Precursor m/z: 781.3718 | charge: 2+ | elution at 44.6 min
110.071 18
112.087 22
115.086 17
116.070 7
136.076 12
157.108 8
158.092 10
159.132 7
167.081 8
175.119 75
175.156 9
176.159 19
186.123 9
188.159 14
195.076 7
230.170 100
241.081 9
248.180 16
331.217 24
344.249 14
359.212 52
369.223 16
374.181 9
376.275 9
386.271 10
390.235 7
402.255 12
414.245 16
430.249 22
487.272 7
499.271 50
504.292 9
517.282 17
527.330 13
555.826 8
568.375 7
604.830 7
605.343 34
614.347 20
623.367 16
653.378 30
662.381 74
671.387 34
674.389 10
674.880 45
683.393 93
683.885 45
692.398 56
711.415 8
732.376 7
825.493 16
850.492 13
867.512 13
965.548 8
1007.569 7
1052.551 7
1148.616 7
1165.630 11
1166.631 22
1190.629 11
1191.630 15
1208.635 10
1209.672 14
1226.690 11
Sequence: [TMT6plex]-EAS[Phospho]PSRLS[Phospho]VAR (moderate, 70%); [TMT6plex]-EASPS[Phospho]RLS[Phospho]VAR (very weak, 25%)
From protein: CLIP-associating protein 2 (CLASP2, O75122)
Location: 505-515
Matched peaks (top candidate): {"immonium R-NH3": 112.087, "y1-H2O": 157.108, "y1-NH3": 158.092, "y1": 175.119, "tag ion": 230.170, "a1": 331.217, "b1": 359.212, "a2": 402.255, "y4-H3PO4": 414.245, "b2": 430.249, "b3-H3PO4": 499.271, "y5-H3PO4": 527.330, "precursor-H3PO4^2": 732.376, "y8-H3PO4": 867.512}

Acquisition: The sample was sourced from Homo sapiens. Sample conditions: strain: KKU-100; material: biliary tract cancer cells; extract: IMAC phosphopeptide enrichment. The proteins had been digested by trypsin. The mass spectrometer used for acquisition was Q Exactive.